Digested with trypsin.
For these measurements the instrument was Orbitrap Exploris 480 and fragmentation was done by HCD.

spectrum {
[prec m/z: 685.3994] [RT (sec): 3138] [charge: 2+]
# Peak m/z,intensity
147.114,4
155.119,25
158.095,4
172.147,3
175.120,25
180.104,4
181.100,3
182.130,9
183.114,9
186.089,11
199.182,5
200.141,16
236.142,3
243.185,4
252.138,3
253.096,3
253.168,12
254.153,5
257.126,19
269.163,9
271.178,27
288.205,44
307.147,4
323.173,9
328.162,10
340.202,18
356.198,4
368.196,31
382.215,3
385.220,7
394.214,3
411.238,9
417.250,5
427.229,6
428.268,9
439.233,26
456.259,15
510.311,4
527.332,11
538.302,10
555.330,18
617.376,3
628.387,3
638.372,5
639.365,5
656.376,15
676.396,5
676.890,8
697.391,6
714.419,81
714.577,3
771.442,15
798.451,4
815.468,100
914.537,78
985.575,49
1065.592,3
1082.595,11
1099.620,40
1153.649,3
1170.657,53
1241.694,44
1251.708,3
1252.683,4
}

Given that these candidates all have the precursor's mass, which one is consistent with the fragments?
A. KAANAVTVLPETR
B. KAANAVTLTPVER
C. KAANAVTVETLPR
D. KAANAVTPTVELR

The answer is D.

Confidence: high, 99%
Peak assignments: 815.468: y(7), 714.419: y(6), 914.537: y(8), 1170.657: y(11), 985.575: y(9), 1241.694: y(12), 288.205: y(2), 1099.620: y(10), 368.196: b(4)-NH3, 271.178: b(3), 439.233: b(5)-NH3, 175.120: y(1), 257.126: int AAN, 555.330: b(6), 200.141: b(2), 456.259: b(5), 656.376: b(7), 253.168: b(3)-H2O, 527.332: a(6), 1082.595: b(11), 186.089: int AN, 328.162: int AANA, 538.302: b(6)-NH3, 183.114: b(2)-NH3, 182.130: b(2)-H2O, 428.268: a(5), 269.163: b(6)-H2O^2, 676.890: prec-NH3^2, 385.220: b(4), 697.391: y(6)-NH3, 638.372: b(7)-H2O, 417.250: y(3), 254.153: b(3)-NH3, 676.396: prec-H2O^2, 356.198: int ANAV, 158.095: y(1)-NH3, 243.185: a(3), 172.147: a(2)